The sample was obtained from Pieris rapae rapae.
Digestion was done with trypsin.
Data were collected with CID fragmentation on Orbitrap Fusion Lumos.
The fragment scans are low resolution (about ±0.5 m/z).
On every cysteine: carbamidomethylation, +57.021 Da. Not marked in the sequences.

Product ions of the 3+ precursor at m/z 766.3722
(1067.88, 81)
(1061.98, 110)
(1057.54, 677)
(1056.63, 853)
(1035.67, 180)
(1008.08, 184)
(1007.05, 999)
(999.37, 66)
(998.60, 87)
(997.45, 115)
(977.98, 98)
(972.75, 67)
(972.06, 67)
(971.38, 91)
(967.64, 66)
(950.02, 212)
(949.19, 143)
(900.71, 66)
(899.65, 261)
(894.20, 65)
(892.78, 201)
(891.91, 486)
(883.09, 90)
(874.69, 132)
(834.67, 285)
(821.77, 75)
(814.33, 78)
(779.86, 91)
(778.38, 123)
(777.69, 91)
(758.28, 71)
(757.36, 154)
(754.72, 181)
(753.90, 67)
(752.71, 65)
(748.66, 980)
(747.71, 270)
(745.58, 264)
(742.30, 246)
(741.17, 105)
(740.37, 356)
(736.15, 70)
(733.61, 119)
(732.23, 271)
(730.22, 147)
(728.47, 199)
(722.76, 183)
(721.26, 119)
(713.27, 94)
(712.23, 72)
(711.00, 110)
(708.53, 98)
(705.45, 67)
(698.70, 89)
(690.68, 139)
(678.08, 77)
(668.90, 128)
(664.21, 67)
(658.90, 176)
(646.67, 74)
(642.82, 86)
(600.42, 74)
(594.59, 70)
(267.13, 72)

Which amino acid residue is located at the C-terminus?
Arginine, symbol R.

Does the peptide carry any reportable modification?
The answer is no.

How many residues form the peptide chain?
19 residues long.

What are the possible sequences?
GKVDDDLVEQVSEFFREER (prob. 0.99)

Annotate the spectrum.
* 267.13 = b3-H2O
* 664.21 = y10^2+
* 728.47 = y11^2+
* 747.71 = y18^3+
* 778.38 = y12^2+
* 834.67 = y13^2+
* 891.91 = y14^2+
* 971.38 = b9
* 997.45 = b17^2+
* 1007.05 = y16^2+
* 1056.63 = y17^2+
* 1061.98 = b18^2+